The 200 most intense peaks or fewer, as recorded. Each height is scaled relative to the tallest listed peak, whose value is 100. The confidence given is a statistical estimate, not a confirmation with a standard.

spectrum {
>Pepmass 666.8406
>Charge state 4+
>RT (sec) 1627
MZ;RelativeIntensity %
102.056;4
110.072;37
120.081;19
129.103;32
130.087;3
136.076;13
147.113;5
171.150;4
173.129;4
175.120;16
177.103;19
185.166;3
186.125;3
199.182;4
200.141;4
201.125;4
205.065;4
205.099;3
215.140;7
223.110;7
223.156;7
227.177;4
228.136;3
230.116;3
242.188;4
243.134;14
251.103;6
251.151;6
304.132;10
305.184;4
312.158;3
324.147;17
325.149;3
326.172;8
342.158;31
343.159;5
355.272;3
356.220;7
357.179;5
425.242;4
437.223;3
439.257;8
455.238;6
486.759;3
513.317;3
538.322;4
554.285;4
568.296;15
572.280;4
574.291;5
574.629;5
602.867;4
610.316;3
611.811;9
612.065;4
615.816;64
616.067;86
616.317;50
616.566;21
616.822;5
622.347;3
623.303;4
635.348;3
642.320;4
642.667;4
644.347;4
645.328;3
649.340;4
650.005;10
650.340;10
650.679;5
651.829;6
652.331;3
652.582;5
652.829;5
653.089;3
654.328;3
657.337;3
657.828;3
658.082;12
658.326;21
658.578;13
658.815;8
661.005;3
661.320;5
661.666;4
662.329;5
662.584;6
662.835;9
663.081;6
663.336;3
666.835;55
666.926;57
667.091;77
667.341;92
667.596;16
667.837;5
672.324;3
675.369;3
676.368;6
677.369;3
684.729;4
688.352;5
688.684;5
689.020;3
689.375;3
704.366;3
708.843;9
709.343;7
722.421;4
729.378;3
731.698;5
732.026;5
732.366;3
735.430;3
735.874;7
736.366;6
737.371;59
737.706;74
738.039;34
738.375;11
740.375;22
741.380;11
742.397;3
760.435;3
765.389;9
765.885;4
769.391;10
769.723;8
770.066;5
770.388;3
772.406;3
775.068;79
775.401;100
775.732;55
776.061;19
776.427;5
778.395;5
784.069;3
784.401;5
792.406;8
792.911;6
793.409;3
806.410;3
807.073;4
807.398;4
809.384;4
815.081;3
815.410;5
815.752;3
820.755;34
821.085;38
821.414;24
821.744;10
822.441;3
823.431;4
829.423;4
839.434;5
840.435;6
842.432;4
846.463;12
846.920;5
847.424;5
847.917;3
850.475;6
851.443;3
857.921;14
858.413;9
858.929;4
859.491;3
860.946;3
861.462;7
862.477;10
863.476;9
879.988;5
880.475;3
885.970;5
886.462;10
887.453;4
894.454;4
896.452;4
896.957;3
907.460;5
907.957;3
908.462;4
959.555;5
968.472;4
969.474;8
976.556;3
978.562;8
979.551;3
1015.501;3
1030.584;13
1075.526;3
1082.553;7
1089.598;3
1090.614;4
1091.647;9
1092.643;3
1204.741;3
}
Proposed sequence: GFHIFDRVYLNGPHRDPYYAAR (secure)
Modifications: none | Calculated mass: 2663.3146 Da | Mass error: +7.0 ppm | Matched intensity: 65% | Cleavages seen: 15 of 21 | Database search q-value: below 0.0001 | Source protein: Hydrogenase, putative (DVU_2400, Q729F1) | Protein positions: 107-128 | Species: Nitratidesulfovibrio vulgaris | Order not shown by the fragments: P13-D16, P17-A20
Peak identities: 775.401 y(19)+++ iso1, 667.341 p++++ iso2, 616.067 y(20)++++ iso1, 775.068 y(19)+++, 667.091 p++++ iso1, 737.706 y(18)+++ iso1, 615.816 y(20)++++, 737.371 y(18)+++, 666.835 p++++, 775.732 y(19)+++ iso2, 616.317 y(20)++++ iso2, 821.085 y(20)+++ iso1, 110.072 H immonium, 738.039 y(18)+++ iso2, 820.755 y(20)+++, 342.158 b(3), 821.414 y(20)+++ iso2, 740.375 y(6), 616.566 y(20)++++ iso3, 776.061 y(19)+++ iso3, 120.081 F immonium, 177.103 a(2), 324.147 b(3)-H2O, 667.596 p++++ iso3, 175.120 y(1), 568.296 b(9)++, 136.076 Y immonium, 738.375 y(18)+++ iso3, 741.380 y(6) iso1, 821.744 y(20)+++ iso3, 650.005 y(16)+++, 650.340 y(16)+++ iso1, 662.835 p-NH3++++ iso1, 708.843 y(12)++, 765.389 y(13)++, 709.343 y(12)++ iso1, 223.156 int. HI-CO, 251.151 int. HI, 663.081 p-NH3++++ iso2, 455.238 b(4), 651.829 y(11)++, 662.584 p-NH3++++, 650.679 y(16)+++ iso2, 846.920 y(14)++, 688.352 y(17)+++, 688.684 y(17)+++ iso1, 343.159 b(3) iso1, 847.424 y(14)++ iso1, 652.829 y(21)++++ iso1, 652.582 y(21)++++, 642.320 b(16)+++, 896.452 y(15)++, 807.073 b(20)+++, 200.141 int. LN-CO, 887.453 y(15)-H2O++, 623.303 y(10)++, 765.885 y(13)++ iso1, 652.331 y(11)++ iso1, 663.336 p-NH3++++ iso3, 325.149 b(3)-H2O iso1, 205.099 b(2), 228.136 int. LN, 689.020 y(17)+++ iso2, 486.759 b(8)++, 896.957 y(15)++ iso1, 437.223 b(7)++

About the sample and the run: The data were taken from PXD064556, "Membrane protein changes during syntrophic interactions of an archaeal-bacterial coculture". The study's record names Nitratidesulfovibrio vulgaris str. Hildenborough and Methanococcus maripaludis S2. Sample details: material: whole cells; medium: CCMA medium, anaerobic, 37 °C; time: stationary phase. Digested with trypsin. MS/MS on Orbitrap Exploris 480, fragmentation by HCD.